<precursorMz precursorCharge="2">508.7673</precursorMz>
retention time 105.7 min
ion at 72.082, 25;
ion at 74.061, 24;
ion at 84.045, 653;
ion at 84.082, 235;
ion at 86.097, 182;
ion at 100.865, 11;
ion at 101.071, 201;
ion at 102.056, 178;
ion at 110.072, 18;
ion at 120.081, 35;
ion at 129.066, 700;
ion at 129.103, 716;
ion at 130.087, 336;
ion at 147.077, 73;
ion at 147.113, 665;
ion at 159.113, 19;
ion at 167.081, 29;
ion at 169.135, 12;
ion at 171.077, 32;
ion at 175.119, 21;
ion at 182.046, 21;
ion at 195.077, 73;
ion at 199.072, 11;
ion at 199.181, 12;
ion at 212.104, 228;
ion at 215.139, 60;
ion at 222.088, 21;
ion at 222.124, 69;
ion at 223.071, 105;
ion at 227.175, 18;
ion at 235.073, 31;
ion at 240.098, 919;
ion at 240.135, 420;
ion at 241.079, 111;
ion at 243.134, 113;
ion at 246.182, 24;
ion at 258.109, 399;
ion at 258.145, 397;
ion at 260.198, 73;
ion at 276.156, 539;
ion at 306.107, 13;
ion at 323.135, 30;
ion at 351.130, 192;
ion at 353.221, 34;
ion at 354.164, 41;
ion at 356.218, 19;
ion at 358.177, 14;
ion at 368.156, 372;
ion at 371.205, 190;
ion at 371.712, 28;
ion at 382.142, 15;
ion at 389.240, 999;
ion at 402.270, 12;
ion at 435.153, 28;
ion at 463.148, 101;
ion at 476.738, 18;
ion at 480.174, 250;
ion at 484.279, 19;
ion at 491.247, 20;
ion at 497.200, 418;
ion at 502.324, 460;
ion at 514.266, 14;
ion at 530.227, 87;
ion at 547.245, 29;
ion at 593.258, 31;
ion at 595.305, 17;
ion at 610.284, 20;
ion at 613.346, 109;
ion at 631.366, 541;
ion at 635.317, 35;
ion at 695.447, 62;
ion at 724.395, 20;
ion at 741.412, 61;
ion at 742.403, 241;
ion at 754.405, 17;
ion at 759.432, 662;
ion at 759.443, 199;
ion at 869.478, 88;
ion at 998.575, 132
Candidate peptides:
* EQQEILEK [more likely than not]
* EQQELLEK [less likely]
Observed mass: 1015.520 Da
Annotation (best match): 389.24 -> y3, 240.10 -> b2-H2O, 129.10 -> y1-H2O, 147.11 -> y1, 759.43 -> y6, 84.05 -> immonium E-H2O, 631.37 -> y5, 276.16 -> y2, 502.32 -> y4, 497.20 -> b4-H2O, 258.11 -> b2, 258.15 -> y2-H2O, 368.16 -> b3-H2O, 130.09 -> y1-NH3, 742.40 -> y6-NH3, 84.08 -> immonium K-NH3, 101.07 -> immonium Q, 86.10 -> immonium L/I, 102.06 -> a1, 243.13 -> internal EI, 241.08 -> b2-NH3, 869.48 -> y7-H2O, 741.41 -> y6-H2O, 215.14 -> internal EI-CO, 610.28 -> b5-H2O, 356.22 -> internal EIL, 484.28 -> internal QEIL, 227.18 -> internal IL, 358.18 -> a3, 199.18 -> internal IL-CO

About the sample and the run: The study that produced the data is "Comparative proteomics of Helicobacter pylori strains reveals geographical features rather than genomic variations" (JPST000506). The sample: organism: Helicobacter pylori. For digestion, trypsin was used.